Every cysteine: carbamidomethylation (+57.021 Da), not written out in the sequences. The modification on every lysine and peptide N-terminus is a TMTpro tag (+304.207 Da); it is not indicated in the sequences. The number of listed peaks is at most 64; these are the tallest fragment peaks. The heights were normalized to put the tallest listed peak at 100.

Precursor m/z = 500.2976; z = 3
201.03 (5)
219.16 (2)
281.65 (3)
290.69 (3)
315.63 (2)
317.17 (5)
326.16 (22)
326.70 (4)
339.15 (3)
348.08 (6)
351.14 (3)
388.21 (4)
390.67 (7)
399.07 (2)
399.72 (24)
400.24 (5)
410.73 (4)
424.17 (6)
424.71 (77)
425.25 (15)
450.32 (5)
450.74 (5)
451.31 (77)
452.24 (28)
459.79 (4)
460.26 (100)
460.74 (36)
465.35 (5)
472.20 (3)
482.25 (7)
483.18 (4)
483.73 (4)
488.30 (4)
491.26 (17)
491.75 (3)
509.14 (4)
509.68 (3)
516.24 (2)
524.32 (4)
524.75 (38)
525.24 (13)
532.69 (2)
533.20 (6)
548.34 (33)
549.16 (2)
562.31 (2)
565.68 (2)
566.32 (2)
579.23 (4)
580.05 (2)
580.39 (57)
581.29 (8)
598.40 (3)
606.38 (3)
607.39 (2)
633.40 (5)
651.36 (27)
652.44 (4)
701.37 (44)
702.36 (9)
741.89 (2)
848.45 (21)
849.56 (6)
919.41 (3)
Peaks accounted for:
451.31,y1
580.39,y2
290.69,y2^2+
651.36,y3
326.16,y3^2+
399.72,y4^2+
483.73,y6^2+
533.20,b2
701.37,b4
351.14,b4^2+
848.45,b5
424.71,b5^2+
919.41,b6
460.26,b6^2+
524.75,b7^2+
562.31,y2-H2O
633.40,y3-H2O
452.24,y1 isotope
581.29,y2 isotope
652.44,y3 isotope
702.36,b4 isotope
849.56,b5 isotope
Peptide: LDPAFAEK
Confidence in the match: very strong, 99%
Elemental formula: C57[13C]14H113N11[15N]4O19; Calculated mass: 1497.8688 Da; Error: +1.4 ppm; Intensity explained: 70%; Cleavages seen: 5 of 7; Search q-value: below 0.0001

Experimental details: The sample was taken from Streptomyces formicae. Sample conditions: material: whole-cell biomass; medium: SFM agar; time: 5 days growth. Peptides were produced with trypsin as the protease. The mass spectrometer used was Orbitrap Eclipse, with CID as the fragmentation method. Fragment tolerance: 0.5 m/z.